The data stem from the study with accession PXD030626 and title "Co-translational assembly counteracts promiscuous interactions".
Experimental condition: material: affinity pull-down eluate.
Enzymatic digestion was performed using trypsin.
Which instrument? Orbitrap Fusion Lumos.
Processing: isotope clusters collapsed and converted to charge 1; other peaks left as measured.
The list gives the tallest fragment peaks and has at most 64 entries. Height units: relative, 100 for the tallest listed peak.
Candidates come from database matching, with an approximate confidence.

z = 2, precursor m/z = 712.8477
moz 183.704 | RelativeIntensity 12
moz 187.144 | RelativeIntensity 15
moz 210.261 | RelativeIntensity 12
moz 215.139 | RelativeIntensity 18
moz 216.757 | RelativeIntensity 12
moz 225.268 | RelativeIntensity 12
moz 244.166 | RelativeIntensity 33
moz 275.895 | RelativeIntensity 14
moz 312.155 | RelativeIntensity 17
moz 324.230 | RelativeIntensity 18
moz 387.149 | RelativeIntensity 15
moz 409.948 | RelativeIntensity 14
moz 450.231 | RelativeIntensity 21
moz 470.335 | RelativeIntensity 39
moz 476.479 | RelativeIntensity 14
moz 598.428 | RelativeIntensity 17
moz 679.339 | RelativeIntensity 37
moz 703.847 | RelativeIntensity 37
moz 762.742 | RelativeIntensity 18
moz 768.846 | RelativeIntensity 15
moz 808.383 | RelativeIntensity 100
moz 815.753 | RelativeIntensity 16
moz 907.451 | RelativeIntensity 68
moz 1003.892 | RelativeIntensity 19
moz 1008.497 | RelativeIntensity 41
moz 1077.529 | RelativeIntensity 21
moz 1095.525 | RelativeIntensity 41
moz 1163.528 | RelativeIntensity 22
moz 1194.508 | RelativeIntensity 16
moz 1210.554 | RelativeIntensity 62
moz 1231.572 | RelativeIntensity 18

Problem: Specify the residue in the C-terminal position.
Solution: R (arginine).

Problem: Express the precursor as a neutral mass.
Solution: 1423.681 Da, from (m/z − 1.00728) × 2.

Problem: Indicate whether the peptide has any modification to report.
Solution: None.

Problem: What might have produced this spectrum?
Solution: LTDSTVEQTSSTR
Confidence in the match: near certain, 99%

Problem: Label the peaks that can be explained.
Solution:
ion	m/z
a2	187.14
b2	215.14
b3-H2O	312.16
y4	450.23
y6	679.34
precursor-H2O²⁺	703.85
y7	808.38
y8	907.45
y9	1008.50
y10-H2O	1077.53
y10	1095.53
y11	1210.55

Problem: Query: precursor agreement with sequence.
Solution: Calculated m/z: 712.8468; error: +1.2 ppm.

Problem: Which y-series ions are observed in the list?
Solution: y4, y6, y7, y8, y9, y10 and y11.

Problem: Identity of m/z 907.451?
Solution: Peak at m/z 907.451, assigned y8: the last 8 residues (VEQTSSTR), charge 1+.

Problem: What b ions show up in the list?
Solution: b2.